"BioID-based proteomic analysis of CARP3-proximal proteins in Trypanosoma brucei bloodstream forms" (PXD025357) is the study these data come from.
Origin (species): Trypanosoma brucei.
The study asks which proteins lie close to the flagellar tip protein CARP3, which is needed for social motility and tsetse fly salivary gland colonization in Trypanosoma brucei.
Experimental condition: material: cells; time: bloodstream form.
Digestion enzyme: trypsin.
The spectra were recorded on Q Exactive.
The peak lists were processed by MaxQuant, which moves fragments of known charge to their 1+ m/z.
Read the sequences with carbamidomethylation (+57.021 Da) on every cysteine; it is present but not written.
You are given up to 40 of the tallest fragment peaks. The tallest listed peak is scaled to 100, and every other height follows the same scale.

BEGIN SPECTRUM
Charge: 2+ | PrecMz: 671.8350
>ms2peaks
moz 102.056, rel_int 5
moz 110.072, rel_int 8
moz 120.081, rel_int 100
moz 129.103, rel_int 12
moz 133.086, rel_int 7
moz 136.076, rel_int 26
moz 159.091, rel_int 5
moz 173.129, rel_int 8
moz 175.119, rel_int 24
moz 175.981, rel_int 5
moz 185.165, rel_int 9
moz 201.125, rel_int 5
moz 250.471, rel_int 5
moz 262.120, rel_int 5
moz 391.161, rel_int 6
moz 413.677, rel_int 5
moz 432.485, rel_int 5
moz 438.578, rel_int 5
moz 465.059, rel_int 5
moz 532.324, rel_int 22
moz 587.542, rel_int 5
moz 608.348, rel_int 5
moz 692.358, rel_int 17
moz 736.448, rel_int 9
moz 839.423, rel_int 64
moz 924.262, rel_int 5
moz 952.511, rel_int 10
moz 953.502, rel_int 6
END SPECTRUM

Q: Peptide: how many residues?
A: It contains 11 residues.

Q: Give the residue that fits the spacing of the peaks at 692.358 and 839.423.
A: Gap of 147.065 observed, consistent with residue mass 147.068 for phenylalanine (F).

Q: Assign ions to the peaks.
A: y(1) at 175.119 | y(4) at 532.324 | y(5) at 692.358 | y(6) at 839.423 | y(7) at 952.511 | b(3) at 262.120 | b(4) at 391.161 | imm E at 102.056 | imm F at 120.081

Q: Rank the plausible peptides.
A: GGFELFCPLFR
Probability correct: 99%

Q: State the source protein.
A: VWFA domain-containing protein (Tb07.26A24.970, Q57X62), residues 249 to 259.

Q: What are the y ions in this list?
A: y1, y4, y5, y6 and y7.